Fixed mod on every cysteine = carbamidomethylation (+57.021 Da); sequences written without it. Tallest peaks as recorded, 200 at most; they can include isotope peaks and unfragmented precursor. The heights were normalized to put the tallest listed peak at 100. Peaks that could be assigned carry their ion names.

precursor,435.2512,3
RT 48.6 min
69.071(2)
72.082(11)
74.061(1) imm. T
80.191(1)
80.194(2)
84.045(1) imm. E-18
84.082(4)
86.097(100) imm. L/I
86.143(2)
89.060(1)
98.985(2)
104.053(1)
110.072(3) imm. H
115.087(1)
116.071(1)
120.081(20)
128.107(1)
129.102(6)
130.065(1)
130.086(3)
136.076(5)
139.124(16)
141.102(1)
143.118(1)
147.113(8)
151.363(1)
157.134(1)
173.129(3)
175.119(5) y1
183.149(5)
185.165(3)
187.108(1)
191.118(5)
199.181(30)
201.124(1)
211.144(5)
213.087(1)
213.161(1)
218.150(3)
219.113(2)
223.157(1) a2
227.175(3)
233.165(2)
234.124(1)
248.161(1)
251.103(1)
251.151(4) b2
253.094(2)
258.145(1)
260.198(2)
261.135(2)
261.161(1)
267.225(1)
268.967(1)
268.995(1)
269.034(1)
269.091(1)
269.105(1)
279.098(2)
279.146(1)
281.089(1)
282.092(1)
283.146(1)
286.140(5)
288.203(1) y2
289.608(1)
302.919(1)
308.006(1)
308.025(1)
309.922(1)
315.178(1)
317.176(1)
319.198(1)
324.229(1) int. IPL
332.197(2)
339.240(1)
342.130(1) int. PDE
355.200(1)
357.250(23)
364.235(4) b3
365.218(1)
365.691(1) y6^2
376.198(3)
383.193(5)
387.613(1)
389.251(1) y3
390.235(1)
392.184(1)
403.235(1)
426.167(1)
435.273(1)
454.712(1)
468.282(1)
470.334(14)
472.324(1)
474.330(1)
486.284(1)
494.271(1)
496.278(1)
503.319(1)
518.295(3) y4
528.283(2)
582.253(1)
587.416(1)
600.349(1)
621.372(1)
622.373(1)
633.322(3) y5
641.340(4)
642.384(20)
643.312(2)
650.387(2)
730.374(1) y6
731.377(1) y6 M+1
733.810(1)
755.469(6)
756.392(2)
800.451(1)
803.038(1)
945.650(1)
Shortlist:
1. IHIPLPDETIR - 99%
Modifications: none; Molecular formula: C59H98N16O17; Calculated monoisotopic mass: 1302.7296 Da; Protein match: AAA family ATPase (FUT82_08665, A0AAE6ITI1); Residues: 207-217; Neutral mass: 1302.732 Da; Residues whose order the peaks leave open: I1-H2, P4-L5
Looks chimeric with: LIGDLPIK [z=2] - 147.113 -> y1; 227.175 -> b2; 260.198 -> y2; 357.250 -> y3; 470.334 -> y4; 642.384 -> y6; 755.469 -> y7

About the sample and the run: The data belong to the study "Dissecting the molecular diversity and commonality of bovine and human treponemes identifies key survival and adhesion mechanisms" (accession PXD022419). Conditions of this sample: organism: Treponema phagedenis; material: cell pellet. Proteins were proteolysed with trypsin. The instrument used was Q Exactive.